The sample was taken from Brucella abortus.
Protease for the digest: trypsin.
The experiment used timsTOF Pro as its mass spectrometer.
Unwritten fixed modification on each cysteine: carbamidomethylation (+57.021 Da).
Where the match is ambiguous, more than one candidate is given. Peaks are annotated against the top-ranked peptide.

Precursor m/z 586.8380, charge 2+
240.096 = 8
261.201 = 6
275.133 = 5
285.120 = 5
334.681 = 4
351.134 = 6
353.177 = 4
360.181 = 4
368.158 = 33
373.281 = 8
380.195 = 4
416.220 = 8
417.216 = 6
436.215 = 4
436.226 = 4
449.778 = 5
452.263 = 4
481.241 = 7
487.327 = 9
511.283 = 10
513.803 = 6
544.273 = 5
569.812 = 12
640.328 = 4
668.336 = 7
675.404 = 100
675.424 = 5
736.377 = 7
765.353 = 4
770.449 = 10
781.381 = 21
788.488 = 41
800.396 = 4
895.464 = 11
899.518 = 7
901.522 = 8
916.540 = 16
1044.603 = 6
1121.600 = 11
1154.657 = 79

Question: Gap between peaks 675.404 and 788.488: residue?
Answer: Gap of 113.084 observed, consistent with residue mass 113.084 for leucine or isoleucine (L/I).

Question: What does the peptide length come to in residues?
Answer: Length: 10 residues.

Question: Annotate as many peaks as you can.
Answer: b2-NH3 = 240.096, b3-NH3 = 368.158, y3 = 373.281, b4-NH3 = 481.241, y4 = 487.327, y9-H2O²⁺ = 513.803, b6-H2O = 668.336, y6 = 675.404, y7 = 788.488, b7 = 800.396, b8-H2O = 895.464, y8-NH3 = 899.518, y8 = 916.540, y9 = 1044.603

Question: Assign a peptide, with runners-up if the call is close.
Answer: QQQISTNLLK - confident, 99%

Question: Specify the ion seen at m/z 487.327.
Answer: The signal at m/z 487.327 corresponds to y4, namely the last 4 residues (NLLK), charge 1+.

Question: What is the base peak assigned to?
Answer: That's y6 at m/z 675.404, in other words the last 6 residues (STNLLK), charge 1+.

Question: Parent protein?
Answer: Ribosomal protein uS12 methylthiotransferase RimO (rimO, Q577W6), residues 363 to 372.

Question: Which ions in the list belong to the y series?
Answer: y3, y4, y6, y7, y8 and y9.